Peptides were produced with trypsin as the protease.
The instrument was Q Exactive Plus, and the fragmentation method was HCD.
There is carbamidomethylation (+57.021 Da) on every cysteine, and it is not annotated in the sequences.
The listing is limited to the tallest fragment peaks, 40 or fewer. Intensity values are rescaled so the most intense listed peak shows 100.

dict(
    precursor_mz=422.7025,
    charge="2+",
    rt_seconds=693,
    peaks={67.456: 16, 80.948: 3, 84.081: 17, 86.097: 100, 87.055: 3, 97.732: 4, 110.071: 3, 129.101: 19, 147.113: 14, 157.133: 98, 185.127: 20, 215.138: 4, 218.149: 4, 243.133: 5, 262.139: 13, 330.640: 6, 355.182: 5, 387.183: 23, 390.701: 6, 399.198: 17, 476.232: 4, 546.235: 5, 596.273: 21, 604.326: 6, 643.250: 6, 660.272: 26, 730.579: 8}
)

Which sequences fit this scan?
ALNM[Oxidation]HDK
Reliability: 99%

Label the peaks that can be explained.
{"immonium L/I": 86.097, "a2": 157.133, "y5": 660.272, "y6++": 387.183, "y5-CH4SO": 596.273, "b2": 185.127, "y1-H2O": 129.101, "immonium K-NH3": 84.081, "y3": 399.198, "y1": 147.113, "y2": 262.139, "y5++": 330.640, "parent-CH4SO++": 390.701, "y5-NH3": 643.250, "y6-CH4SO++": 355.182, "y4": 546.235, "immonium N": 87.055, "immonium H": 110.071}

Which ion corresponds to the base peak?
The peak at m/z 86.097 is the ion immonium L/I, which here means the immonium ion of leucine or isoleucine.

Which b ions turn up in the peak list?
b2.

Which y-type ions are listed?
y1, y2, y3, y4, y5 and y6.

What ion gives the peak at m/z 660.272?
The peak at m/z 660.272 belongs to y5, i.e. the last 5 residues (NMHDK), charge 1+.